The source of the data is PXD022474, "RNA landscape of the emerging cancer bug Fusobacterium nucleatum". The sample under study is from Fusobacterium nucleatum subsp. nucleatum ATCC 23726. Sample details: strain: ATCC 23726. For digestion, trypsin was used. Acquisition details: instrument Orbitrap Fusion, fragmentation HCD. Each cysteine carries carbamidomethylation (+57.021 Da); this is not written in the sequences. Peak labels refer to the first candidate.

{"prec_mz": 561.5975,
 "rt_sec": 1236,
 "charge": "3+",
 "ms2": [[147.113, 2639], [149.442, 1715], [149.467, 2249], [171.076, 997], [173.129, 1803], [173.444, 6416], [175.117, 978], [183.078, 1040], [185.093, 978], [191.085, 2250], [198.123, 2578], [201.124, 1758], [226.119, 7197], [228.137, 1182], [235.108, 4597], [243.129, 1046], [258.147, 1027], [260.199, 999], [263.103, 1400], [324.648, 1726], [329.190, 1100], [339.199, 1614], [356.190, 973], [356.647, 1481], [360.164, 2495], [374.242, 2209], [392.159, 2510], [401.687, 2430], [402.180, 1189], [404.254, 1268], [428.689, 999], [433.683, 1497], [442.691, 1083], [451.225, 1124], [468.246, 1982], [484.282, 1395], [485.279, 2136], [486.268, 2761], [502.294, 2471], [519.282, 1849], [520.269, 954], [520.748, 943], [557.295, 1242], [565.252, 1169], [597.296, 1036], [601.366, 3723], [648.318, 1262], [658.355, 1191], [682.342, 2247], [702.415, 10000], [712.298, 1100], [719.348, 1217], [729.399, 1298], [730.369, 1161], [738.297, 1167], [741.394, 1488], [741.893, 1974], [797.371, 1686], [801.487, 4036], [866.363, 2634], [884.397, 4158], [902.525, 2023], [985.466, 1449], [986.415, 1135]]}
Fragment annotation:
mz,ion
147.113,y1
198.123,a2
226.119,b2
258.147,y2-H2O
339.199,b3
404.254,y3
451.225,b4-NH3
468.246,b4
519.282,y4
597.296,b5
682.342,y5
797.371,y6
884.397,y7
985.466,y8
Candidate: (+26.02)-AQIEETTSDYDKEK
Confidence: 0.90
Intensity explained: 25% | Bonds covered: 11 of 13 | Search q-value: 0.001 | Species: Fusobacterium nucleatum | Measured neutral mass: 1681.771 Da